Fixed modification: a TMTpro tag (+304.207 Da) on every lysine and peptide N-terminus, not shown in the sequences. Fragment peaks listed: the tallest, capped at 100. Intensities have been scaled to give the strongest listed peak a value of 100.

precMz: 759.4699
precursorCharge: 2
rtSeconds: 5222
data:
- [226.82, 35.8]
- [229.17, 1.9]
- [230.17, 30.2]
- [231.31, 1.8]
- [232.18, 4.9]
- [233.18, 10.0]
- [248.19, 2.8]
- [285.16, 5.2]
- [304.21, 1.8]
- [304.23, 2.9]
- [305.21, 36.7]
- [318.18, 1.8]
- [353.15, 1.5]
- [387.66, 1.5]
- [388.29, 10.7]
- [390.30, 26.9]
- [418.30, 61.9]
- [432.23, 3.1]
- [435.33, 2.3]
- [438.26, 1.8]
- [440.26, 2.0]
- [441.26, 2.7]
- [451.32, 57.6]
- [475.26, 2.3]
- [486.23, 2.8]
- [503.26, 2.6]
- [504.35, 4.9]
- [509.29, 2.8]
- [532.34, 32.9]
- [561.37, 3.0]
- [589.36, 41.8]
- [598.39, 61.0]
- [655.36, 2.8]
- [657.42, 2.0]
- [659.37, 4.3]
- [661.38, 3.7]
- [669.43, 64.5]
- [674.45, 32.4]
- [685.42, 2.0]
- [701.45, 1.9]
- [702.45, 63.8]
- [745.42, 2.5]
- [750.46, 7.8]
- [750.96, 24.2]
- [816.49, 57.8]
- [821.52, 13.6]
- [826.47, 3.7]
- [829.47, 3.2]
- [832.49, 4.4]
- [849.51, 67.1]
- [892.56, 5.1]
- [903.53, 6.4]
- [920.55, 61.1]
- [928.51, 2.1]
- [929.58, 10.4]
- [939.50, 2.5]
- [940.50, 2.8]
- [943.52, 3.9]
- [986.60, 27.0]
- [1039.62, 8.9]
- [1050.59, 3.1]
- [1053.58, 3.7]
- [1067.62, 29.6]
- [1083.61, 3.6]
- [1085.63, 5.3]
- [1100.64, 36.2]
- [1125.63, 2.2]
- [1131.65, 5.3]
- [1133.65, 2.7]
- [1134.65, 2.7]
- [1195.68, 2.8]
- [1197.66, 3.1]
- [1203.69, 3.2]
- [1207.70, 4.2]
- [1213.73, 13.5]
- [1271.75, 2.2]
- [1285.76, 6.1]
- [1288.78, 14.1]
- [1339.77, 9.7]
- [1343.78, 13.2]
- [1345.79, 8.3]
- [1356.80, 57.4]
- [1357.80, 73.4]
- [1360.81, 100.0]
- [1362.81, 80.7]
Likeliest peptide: LNGLFAFK
Posterior probability: 99%
Molecular formula: C61[13C]14H118N12[15N]4O16
Calculated monoisotopic mass: 1516.9263 Da
Matched intensity: 60%
Bonds covered: 7 of 7
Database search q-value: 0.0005
Species: Bdellovibrio bacteriovorus
Observed mass: 1516.925 Da
Residues the ladder does not order: none
Matched peaks: 285.16 internal-NGL, 305.21 tag ion, 318.18 internal-GLF, 390.30 a1+, 418.30 b1+, 432.23 internal-NGLF, 451.32 y1+, 504.35 a2+, 532.34 b2+, 561.37 a3+, 589.36 b3+, 598.39 y2+, 669.43 y3+, 674.45 a4+, 685.42 b4-NH3+, 702.45 b4+, 750.46 prec-H2O++, 750.96 prec-NH3++, 816.49 y4+, 821.52 a5+, 832.49 b5-NH3+, 849.51 b5+, 892.56 a6+, 903.53 b6-NH3+, 920.55 b6+, 929.58 y5+, 986.60 y6+, 1039.62 a7+, 1050.59 b7-NH3+, 1067.62 b7+, 1083.61 y7-NH3+, 1100.64 y7+

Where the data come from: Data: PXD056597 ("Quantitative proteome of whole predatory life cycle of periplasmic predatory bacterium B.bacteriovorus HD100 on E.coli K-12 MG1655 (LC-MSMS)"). Sample organism: Bdellovibrio bacteriovorus HD100. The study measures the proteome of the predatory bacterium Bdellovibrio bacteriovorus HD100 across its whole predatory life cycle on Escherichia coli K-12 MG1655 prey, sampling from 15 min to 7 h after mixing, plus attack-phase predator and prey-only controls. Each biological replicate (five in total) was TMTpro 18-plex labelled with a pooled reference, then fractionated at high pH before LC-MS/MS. Sample conditions: strain: HD100 and K-12 MG1655; material: cell pellet; genotype: wild type; medium: Ca/HEPES buffer. Enzyme used for proteolysis: trypsin. Run on Orbitrap Fusion Lumos.